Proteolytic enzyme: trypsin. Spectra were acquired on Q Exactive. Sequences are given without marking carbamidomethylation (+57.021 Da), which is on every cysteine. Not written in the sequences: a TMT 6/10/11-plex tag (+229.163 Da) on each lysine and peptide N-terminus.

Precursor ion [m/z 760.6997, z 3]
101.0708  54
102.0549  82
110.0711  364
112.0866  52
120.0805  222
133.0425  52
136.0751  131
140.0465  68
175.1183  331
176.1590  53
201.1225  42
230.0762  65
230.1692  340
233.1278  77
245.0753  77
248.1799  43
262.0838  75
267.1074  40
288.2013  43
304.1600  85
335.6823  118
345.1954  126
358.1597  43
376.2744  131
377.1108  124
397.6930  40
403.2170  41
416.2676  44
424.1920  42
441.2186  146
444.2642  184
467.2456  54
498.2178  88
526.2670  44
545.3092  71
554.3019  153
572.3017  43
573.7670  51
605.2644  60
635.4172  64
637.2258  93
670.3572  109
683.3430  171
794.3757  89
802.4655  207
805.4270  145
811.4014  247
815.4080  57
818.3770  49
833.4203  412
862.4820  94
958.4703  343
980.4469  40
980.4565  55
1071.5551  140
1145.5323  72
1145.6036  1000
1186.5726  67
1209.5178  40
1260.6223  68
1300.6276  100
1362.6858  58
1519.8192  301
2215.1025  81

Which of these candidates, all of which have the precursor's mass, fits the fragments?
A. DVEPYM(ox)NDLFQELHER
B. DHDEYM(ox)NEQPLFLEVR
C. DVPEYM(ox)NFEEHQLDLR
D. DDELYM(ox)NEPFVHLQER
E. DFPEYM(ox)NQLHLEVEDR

Option A.

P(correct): 99%
Fragment matches: 833.4203 -> b5 | 110.0711 -> imm(H) | 958.4703 -> y7 | 230.1692 -> cleaved tag | 175.1183 -> y1 | 811.4014 -> y6 | 120.0805 -> imm(F) | 444.2642 -> b2 | 683.3430 -> y5 | 554.3019 -> y4 | 441.2186 -> y3 | 805.4270 -> a5 | 1071.5551 -> y8 | 136.0751 -> imm(Y) | 345.1954 -> b1 | 377.1108 -> internal M(ox)ND | 670.3572 -> b4 | 1300.6276 -> y10 | 637.2258 -> internal PYM(ox)ND | 794.3757 -> y6-17 | 304.1600 -> y2 | 102.0549 -> imm(E) | 262.0838 -> internal M(ox)N | 1145.5323 -> b8-64 | 545.3092 -> a3 | 1186.5726 -> y9 | 230.0762 -> internal ND | 815.4080 -> b5-18 | 980.4565 -> b6 | 101.0708 -> imm(Q) | 112.0866 -> imm(R-17) | 416.2676 -> a2 | 424.1920 -> y3-17 | 1209.5178 -> b8 | 267.1074 -> internal HE | 397.6930 -> y6-17^2+